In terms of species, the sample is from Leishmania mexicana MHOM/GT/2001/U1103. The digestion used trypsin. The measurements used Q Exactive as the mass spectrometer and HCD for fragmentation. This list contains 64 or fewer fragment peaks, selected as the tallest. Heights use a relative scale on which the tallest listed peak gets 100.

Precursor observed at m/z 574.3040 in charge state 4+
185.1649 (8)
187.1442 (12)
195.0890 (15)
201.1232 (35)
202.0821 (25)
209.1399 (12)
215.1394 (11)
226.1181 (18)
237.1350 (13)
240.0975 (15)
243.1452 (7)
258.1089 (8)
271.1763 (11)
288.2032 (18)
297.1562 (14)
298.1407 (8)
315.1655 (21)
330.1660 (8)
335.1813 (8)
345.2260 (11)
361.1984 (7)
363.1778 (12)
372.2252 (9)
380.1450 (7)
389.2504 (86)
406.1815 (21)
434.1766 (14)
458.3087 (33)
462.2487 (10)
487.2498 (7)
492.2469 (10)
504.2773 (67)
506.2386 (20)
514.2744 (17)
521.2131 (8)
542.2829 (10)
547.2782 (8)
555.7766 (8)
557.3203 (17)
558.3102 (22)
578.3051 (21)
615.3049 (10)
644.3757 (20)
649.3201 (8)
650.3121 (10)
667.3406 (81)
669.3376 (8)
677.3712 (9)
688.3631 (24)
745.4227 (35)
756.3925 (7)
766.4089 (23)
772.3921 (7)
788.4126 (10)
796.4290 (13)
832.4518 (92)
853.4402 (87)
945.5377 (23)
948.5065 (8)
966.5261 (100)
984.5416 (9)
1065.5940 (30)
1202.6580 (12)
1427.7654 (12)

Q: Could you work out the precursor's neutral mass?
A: Applying (m/z − 1.00728) × 4 yields 2293.187 Da.

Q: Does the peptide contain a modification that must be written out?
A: No reportable modification.

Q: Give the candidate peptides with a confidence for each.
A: SIEQGHSKPQHVLSVYDTLR [near certain, 99%]

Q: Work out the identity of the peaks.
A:
* 966.53 = y(8)
* 853.44 = y(7)
* 389.25 = y(3)
* 667.34 = y(5)
* 504.28 = y(4)
* 201.12 = b(2)
* 1065.59 = y(9)
* 766.41 = y(6)
* 226.12 = int. PQ
* 288.20 = y(2)
* 195.09 = int. GH
* 240.10 = int. EQ-H2O
* 237.14 = int. HV
* 1427.77 = y(12)
* 209.14 = int. HV-CO
* 187.14 = int. TL-CO
* 1202.66 = y(10)
* 363.18 = int. PQH
* 215.14 = int. TL
* 271.18 = y(2)-NH3
* 650.31 = y(5)-NH3
* 615.30 = b(11)++
* 462.25 = int. PQHV
* 372.23 = y(3)-NH3
* 948.51 = y(8)-H2O
* 258.11 = int. EQ
* 330.17 = b(3)
* 487.25 = y(4)-NH3
* 380.15 = int. YDT

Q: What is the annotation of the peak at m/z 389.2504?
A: m/z 389.2504 is labelled y(3), which refers to the last 3 residues (TLR), charge 1+.

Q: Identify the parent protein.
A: Coiled-coil domain-containing protein 135 (LMXM_05_1020, E9AKK8), residues 737 to 756.

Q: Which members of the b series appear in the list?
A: b2, b3 and b11.